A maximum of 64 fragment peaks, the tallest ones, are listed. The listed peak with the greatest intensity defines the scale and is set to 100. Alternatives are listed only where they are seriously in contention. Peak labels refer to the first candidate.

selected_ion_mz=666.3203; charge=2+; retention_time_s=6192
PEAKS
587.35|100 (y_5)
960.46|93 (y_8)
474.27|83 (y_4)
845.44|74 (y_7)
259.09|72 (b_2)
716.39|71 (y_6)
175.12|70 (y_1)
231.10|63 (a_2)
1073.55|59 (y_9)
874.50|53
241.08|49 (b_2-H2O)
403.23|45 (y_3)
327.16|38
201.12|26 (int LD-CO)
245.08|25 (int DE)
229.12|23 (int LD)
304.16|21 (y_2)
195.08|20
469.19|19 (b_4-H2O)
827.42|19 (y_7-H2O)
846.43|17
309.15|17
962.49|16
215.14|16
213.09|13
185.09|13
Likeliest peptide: EELDEELAVER [very high]
Modifications: none | Chemical formula: C55H90N14O24 | Precursor error: +0.6 ppm | Share of listed intensity explained: 82% | Bond coverage: 9 of 10 | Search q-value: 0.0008 | Measured neutral mass: 1330.626 Da | Peptide ends: one end was not made by the enzyme

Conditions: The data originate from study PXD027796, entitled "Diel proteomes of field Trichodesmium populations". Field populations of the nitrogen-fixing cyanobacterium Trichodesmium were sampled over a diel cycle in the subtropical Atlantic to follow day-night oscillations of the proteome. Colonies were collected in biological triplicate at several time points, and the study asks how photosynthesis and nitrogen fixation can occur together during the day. Experimental condition: organism: Trichodesmium; material: colonies of mixed morphology; setting: open ocean surface, subtropical Atlantic; extract: SDS protein extract, tryptic digest. The proteins had been digested by trypsin. Spectra were acquired on Q Exactive HF.